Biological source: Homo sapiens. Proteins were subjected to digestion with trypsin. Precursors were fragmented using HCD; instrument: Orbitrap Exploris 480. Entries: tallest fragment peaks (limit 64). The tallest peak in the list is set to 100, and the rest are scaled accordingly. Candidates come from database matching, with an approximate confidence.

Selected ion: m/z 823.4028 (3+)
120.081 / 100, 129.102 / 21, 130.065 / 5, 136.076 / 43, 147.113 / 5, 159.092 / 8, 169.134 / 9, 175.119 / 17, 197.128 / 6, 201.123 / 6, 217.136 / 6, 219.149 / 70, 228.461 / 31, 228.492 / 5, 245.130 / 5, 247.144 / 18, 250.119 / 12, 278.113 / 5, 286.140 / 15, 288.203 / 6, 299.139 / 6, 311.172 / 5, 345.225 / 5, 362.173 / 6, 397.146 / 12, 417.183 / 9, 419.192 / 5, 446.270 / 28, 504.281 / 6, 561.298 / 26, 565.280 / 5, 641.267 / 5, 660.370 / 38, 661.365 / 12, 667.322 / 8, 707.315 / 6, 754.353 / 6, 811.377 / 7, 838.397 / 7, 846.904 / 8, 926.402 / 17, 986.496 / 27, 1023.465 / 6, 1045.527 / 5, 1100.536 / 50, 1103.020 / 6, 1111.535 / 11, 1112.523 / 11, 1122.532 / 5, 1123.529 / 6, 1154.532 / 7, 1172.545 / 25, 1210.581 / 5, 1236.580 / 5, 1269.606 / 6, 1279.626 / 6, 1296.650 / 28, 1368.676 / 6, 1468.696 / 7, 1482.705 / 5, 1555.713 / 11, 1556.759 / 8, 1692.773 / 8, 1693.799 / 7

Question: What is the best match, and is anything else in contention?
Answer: FVDGLMIHSGDPVNYYVDTAVR, 99%

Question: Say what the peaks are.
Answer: immonium F 120.081, immonium Y 136.076, internal PV-CO 169.134, y1 175.119, internal PV 197.128, internal LM-CO 217.136, a2 219.149, internal LM 245.130, b2 247.144, internal NY-CO 250.119, internal NY 278.113, internal DGL 286.140, internal PVN 311.172, y3 345.225, b3 362.173, internal HSGD 397.146, internal DGLM 417.183, b4 419.192, y4 446.270, y5 561.298, y6 660.370, y15-NH3^2+ 838.397, y15^2+ 846.904, y8 986.496, y9 1100.536, y20-NH3^2+ 1103.020, y20^2+ 1111.535, b11-H2O 1154.532, b11 1172.545, b12 1269.606, y11-NH3 1279.626, y11 1296.650, b13 1368.676, y13 1468.696, b14 1482.705, y14 1555.713, y15 1692.773